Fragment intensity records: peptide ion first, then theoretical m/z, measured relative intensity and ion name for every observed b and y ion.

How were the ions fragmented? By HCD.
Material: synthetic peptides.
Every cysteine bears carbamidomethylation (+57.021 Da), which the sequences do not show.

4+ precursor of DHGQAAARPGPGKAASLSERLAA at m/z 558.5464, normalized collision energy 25
<peaks>
m/z: 161.092 I: 50 ann: y2,
m/z: 253.093 I: 554 ann: b2,
m/z: 310.115 I: 62 ann: b3,
m/z: 404.196 I: 110 ann: b8++,
m/z: 423.738 I: 41 ann: y8++,
m/z: 438.894 I: 146 ann: b14+++,
m/z: 462.573 I: 247 ann: b15+++,
m/z: 491.583 I: 97 ann: b16+++,
m/z: 494.775 I: 32 ann: y10++,
m/z: 529.278 I: 296 ann: b17+++,
m/z: 598.671 I: 93 ann: y19+++,
m/z: 601.303 I: 39 ann: b19+++,
m/z: 622.318 I: 206 ann: b13++,
m/z: 635.859 I: 50 ann: y13++,
m/z: 641.357 I: 135 ann: y20+++,
m/z: 646.352 I: 508 ann: y6,
m/z: 657.837 I: 80 ann: b14++,
m/z: 660.364 I: 999 ann: y21+++,
m/z: 693.355 I: 40 ann: b15++,
m/z: 759.436 I: 140 ann: y7,
m/z: 793.413 I: 40 ann: b17++,
m/z: 846.468 I: 239 ann: y8,
m/z: 917.505 I: 78 ann: y9,
m/z: 988.542 I: 40 ann: y10
</peaks>

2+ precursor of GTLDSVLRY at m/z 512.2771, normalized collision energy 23
<peaks>
m/z: 159.076 I: 220 ann: b2,
m/z: 182.081 I: 161 ann: y1,
m/z: 272.160 I: 31 ann: b3,
m/z: 338.182 I: 170 ann: y2,
m/z: 387.187 I: 168 ann: b4,
m/z: 421.740 I: 169 ann: b8++,
m/z: 433.243 I: 368 ann: y7++,
m/z: 451.266 I: 331 ann: y3,
m/z: 474.219 I: 60 ann: b5,
m/z: 483.766 I: 38 ann: y8++,
m/z: 550.335 I: 198 ann: y4,
m/z: 573.288 I: 57 ann: b6,
m/z: 637.367 I: 516 ann: y5,
m/z: 686.372 I: 42 ann: b7,
m/z: 752.394 I: 999 ann: y6,
m/z: 842.473 I: 180 ann: b8,
m/z: 865.478 I: 433 ann: y7
</peaks>

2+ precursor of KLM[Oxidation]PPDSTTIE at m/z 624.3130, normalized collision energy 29
<peaks>
m/z: 148.060 I: 845 ann: y1,
m/z: 242.186 I: 95 ann: b2,
m/z: 261.145 I: 748 ann: y2,
m/z: 349.681 I: 45 ann: b6++,
m/z: 362.192 I: 62 ann: y3,
m/z: 389.222 I: 715 ann: b3,
m/z: 393.197 I: 43 ann: b7++,
m/z: 486.274 I: 72 ann: b4,
m/z: 494.244 I: 131 ann: b9++,
m/z: 698.354 I: 209 ann: b6,
m/z: 785.386 I: 148 ann: b7,
m/z: 859.404 I: 417 ann: y8,
m/z: 886.434 I: 216 ann: b8,
m/z: 987.482 I: 999 ann: b9,
m/z: 1100.566 I: 217 ann: b10
</peaks>

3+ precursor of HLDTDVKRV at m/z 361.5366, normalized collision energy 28
<peaks>
m/z: 118.086 I: 4 ann: y1,
m/z: 201.645 I: 135 ann: y3++,
m/z: 251.150 I: 367 ann: b2,
m/z: 251.179 I: 865 ann: y4++,
m/z: 274.187 I: 158 ann: y2,
m/z: 308.692 I: 33 ann: y5++,
m/z: 359.216 I: 128 ann: y6++,
m/z: 366.177 I: 165 ann: b3,
m/z: 402.282 I: 999 ann: y3,
m/z: 416.730 I: 76 ann: y7++,
m/z: 467.225 I: 83 ann: b4,
m/z: 473.272 I: 71 ann: y8++,
m/z: 483.262 I: 22 ann: b8++,
m/z: 501.351 I: 177 ann: y4,
m/z: 582.252 I: 507 ann: b5,
m/z: 616.378 I: 86 ann: y5,
m/z: 681.320 I: 10 ann: b6,
m/z: 717.425 I: 49 ann: y6,
m/z: 832.452 I: 44 ann: y7
</peaks>

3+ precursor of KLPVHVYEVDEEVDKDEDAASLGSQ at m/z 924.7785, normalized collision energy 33
<peaks>
m/z: 147.076 I: 999 ann: y1,
m/z: 234.108 I: 536 ann: y2,
m/z: 242.186 I: 70 ann: b2,
m/z: 288.187 I: 12 ann: b5++,
m/z: 291.130 I: 255 ann: y3,
m/z: 337.721 I: 11 ann: b6++,
m/z: 339.239 I: 5 ann: b3,
m/z: 404.214 I: 101 ann: y4,
m/z: 438.307 I: 45 ann: b4,
m/z: 483.774 I: 39 ann: b8++,
m/z: 491.246 I: 69 ann: y5,
m/z: 533.308 I: 20 ann: b9++,
m/z: 562.283 I: 13 ann: y6,
m/z: 575.366 I: 77 ann: b5,
m/z: 590.822 I: 33 ann: b10++,
m/z: 655.343 I: 24 ann: b11++,
m/z: 674.435 I: 96 ann: b6,
m/z: 719.864 I: 43 ann: b12++,
m/z: 769.398 I: 14 ann: b13++,
m/z: 826.912 I: 6 ann: b14++,
m/z: 837.498 I: 25 ann: b7,
m/z: 948.473 I: 14 ann: b16++,
m/z: 966.541 I: 36 ann: b8,
m/z: 1012.994 I: 18 ann: b17++,
m/z: 1065.609 I: 35 ann: b9,
m/z: 1070.508 I: 24 ann: b18++,
m/z: 1106.026 I: 22 ann: b19++,
m/z: 1141.545 I: 12 ann: b20++,
m/z: 1180.636 I: 31 ann: b10,
m/z: 1185.061 I: 21 ann: b21++,
m/z: 1309.679 I: 11 ann: b11
</peaks>

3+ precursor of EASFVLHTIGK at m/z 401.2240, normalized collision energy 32
<peaks>
m/z: 147.113 I: 695 ann: y1,
m/z: 201.087 I: 78 ann: b2,
m/z: 204.134 I: 687 ann: y2,
m/z: 278.166 I: 728 ann: y5++,
m/z: 317.218 I: 262 ann: y3,
m/z: 334.708 I: 530 ann: y6++,
m/z: 384.242 I: 574 ann: y7++,
m/z: 418.266 I: 766 ann: y4,
m/z: 457.777 I: 262 ann: y8++,
m/z: 501.293 I: 127 ann: y9++,
m/z: 555.325 I: 999 ann: y5,
m/z: 668.409 I: 854 ann: y6,
m/z: 767.477 I: 376 ann: y7,
m/z: 914.546 I: 26 ann: y8
</peaks>

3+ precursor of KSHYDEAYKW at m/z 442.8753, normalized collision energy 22
<peaks>
m/z: 177.100 I: 47 ann: b3++,
m/z: 205.097 I: 999 ann: y1,
m/z: 216.134 I: 36 ann: b2,
m/z: 248.631 I: 57 ann: y3++,
m/z: 258.632 I: 142 ann: b4++,
m/z: 284.150 I: 181 ann: y4++,
m/z: 316.145 I: 819 ann: b5++,
m/z: 333.192 I: 399 ann: y2,
m/z: 348.671 I: 31 ann: y5++,
m/z: 353.193 I: 627 ann: b3,
m/z: 380.667 I: 632 ann: b6++,
m/z: 406.185 I: 58 ann: y6++,
m/z: 416.185 I: 465 ann: b7++,
m/z: 487.716 I: 352 ann: y7++,
m/z: 496.255 I: 724 ann: y3,
m/z: 497.717 I: 153 ann: b8++,
m/z: 516.257 I: 102 ann: b4,
m/z: 556.246 I: 79 ann: y8++,
m/z: 561.764 I: 458 ann: b9++,
m/z: 567.293 I: 827 ann: y4,
m/z: 599.762 I: 858 ann: y9++,
m/z: 631.283 I: 144 ann: b5,
m/z: 696.335 I: 663 ann: y5,
m/z: 760.326 I: 110 ann: b6,
m/z: 811.362 I: 415 ann: y6,
m/z: 831.363 I: 207 ann: b7,
m/z: 974.425 I: 62 ann: y7,
m/z: 994.427 I: 565 ann: b8
</peaks>

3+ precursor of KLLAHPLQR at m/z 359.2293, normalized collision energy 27
<peaks>
m/z: 175.119 I: 289 ann: y1,
m/z: 242.186 I: 14 ann: b2,
m/z: 257.161 I: 798 ann: y4++,
m/z: 282.187 I: 45 ann: b5++,
m/z: 303.178 I: 184 ann: y2,
m/z: 325.690 I: 358 ann: y5++,
m/z: 355.270 I: 9 ann: b3,
m/z: 361.209 I: 150 ann: y6++,
m/z: 416.262 I: 261 ann: y3,
m/z: 417.751 I: 339 ann: y7++,
m/z: 426.307 I: 100 ann: b4,
m/z: 451.285 I: 8 ann: b8++,
m/z: 474.293 I: 464 ann: y8++,
m/z: 513.314 I: 999 ann: y4,
m/z: 563.366 I: 89 ann: b5,
m/z: 650.373 I: 85 ann: y5,
m/z: 721.410 I: 120 ann: y6,
m/z: 834.494 I: 12 ann: y7
</peaks>